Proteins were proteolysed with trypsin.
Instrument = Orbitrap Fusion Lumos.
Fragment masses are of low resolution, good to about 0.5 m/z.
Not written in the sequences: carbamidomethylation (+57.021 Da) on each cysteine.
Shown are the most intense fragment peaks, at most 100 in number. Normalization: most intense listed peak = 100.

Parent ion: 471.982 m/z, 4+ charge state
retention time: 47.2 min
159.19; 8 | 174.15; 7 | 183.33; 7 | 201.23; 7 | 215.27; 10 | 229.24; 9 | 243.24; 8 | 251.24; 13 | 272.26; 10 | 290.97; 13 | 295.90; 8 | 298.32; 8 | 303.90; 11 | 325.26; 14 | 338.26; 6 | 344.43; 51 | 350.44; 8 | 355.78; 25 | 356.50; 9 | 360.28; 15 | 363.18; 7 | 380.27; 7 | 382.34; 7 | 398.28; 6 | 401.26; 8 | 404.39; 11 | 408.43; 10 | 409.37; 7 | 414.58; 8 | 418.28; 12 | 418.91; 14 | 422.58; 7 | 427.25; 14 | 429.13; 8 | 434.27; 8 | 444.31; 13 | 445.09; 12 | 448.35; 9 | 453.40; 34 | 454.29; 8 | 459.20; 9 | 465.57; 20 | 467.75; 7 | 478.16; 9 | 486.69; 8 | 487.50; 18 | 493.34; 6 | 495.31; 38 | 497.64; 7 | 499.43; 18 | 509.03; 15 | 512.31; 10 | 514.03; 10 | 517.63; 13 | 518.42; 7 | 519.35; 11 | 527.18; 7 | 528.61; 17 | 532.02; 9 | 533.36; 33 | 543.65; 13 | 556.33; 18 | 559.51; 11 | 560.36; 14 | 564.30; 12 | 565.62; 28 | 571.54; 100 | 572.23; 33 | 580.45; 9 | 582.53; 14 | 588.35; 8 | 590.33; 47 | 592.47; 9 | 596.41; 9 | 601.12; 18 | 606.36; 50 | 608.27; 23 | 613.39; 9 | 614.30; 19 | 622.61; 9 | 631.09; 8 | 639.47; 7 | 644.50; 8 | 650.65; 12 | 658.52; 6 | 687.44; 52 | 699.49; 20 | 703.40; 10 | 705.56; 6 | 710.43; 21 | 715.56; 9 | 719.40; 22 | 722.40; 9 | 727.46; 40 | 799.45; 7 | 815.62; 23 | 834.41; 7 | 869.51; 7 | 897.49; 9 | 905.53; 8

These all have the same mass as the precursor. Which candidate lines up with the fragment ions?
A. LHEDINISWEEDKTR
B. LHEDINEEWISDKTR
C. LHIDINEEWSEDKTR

Select B (LHEDINEEWISDKTR).

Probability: 99%
Assignments:
404.39,y3 +KTR
519.35,y4 +D
606.36,y5 +S
719.40,y6 +I
905.53,y7 +W
453.40,y7^2+
582.53,y9^2+ +EE
639.47,y10^2+ +N
251.24,b2 +LH
380.27,b3 +E
495.31,b4 +D
608.27,b5 +I
722.40,b6 +N
588.35,y5-H2O
590.33,b5-H2O
834.41,b7-NH3
159.19,immonium W